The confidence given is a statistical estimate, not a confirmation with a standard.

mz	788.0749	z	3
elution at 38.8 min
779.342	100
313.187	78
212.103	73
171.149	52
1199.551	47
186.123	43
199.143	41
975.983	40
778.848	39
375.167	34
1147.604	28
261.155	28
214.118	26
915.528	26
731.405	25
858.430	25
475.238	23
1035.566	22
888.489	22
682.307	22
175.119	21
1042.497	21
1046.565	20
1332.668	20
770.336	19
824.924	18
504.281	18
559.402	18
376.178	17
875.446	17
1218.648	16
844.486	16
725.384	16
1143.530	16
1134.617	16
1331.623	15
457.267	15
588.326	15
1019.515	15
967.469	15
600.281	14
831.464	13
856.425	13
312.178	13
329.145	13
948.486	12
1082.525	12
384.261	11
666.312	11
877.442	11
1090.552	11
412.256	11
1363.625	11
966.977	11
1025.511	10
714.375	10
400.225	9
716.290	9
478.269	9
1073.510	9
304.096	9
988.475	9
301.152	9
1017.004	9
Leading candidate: VVNVSNTGGTTNATMAINLKDNK, confident, 99%
Modifications: none
Backbone bonds with an ion: 15 of 22
Fragment matches: a(2) (171.149), b(2) (199.143), y(2) (261.155), internal-NVS (301.152), b(3) (313.187), internal-ATMA (375.167), y(3) (376.178), a(4) (384.261), b(4) (412.256), y(4) (504.281), b(7) (714.375), y(6) (731.405), y(16)++ (824.924), y(7) (844.486), y(17)++ (875.446), y(8) (915.528), y(19)-H2O++ (966.977), y(19)-NH3++ (967.469), y(19)++ (975.983), y(20)-NH3++ (1017.004), y(20)++ (1025.511), y(9) (1046.565), y(21)++ (1082.525), y(10) (1147.604), y(11) (1218.648), y(12) (1332.668)
Likely interfering peptide: TEQQAAAGALGSDVMK (2+, m/z 788.88): y(9) (877.442), y(10) (948.486), y(11) (1019.515), y(12) (1090.552)

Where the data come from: Sample species: Maribacter sp. MAR_2009_72. The sample: strain: MAR_2009_72 (DSM 29384); material: cells; medium: HaHa_100V with 0.3 g/L casamino acids; treatment: galactose; dose: 2 g/L; time: harvest at OD600 0.25. Digestion of the proteins employed trypsin. Fragment spectra were generated by HCD and measured on Q Exactive HF.